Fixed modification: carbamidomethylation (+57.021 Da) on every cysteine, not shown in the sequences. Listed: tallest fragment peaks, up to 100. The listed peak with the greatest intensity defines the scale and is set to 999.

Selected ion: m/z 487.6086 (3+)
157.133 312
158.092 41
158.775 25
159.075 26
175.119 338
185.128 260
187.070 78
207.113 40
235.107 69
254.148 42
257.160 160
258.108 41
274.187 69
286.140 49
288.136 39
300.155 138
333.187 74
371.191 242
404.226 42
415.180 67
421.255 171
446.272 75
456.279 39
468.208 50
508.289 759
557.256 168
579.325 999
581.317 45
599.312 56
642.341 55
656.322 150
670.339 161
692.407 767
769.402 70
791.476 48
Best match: LAGEIDAVLASFVR (confident)
Mods: none; Elemental formula: C66H109N17O20; Calculated monoisotopic mass: 1459.8035 Da; Share of listed intensity explained: 87%; Bonds covered: 9 of 13; Protein's organism: Ruegeria pomeroyi
Peak annotations: 175.119 [y1], 274.187 [y2], 421.255 [y3], 508.289 [y4], 579.325 [y5], 692.407 [y6], 791.476 [y7], 185.128 [b2], 371.191 [b4], 670.339 [b7], 769.402 [b8], 158.092 [y1-17], 257.160 [y2-17], 404.226 [y3-17], 157.133 [a2], 642.341 [a7], 159.075 [int(AS)], 187.070 [int(GE)], 207.113 [int(SF-28)], 235.107 [int(SF)], 258.108 [int(AGE)], 286.140 [int(DAV)], 300.155 [int(GEI)], 415.180 [int(GEID)]

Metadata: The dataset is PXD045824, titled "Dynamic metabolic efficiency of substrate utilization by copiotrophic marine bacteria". The study's record names Alteromonas macleodii and Ruegeria pomeroyi DSS-3. The digestion used trypsin. Mass spectrometer used: Orbitrap Fusion.